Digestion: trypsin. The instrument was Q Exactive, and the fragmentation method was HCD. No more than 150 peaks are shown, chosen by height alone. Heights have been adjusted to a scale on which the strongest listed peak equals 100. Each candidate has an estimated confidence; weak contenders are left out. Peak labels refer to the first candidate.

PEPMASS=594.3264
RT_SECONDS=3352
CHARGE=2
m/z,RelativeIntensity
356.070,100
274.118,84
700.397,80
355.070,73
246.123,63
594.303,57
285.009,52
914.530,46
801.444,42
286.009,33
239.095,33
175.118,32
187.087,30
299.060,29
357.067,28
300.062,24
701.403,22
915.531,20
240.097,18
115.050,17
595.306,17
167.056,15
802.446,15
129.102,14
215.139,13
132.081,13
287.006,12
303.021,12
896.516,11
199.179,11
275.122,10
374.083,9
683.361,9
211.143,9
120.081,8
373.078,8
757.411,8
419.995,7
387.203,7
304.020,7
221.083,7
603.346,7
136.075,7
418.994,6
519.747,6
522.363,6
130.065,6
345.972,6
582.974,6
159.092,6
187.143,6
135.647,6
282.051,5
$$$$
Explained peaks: 159.092: imm. W, 175.118: y1, 246.123: a2, 274.118: b2, 275.122: b2 isotope, 387.203: b3, 603.346: y5, 700.397: y6, 701.403: y6 isotope, 801.444: y7, 802.446: y7 isotope, 896.516: y8-H2O, 914.530: y8, 915.531: y8 isotope
Peptide candidates: {"SWLTPLLSDR": "99%"}
PTMs: none | Molecular formula: C54H86N14O16 | Calculated monoisotopic mass: 1186.6346 Da | Precursor mass error: +3.0 ppm | Bonds covered: 5 of 9 | Precursor neutral mass: 1186.638 Da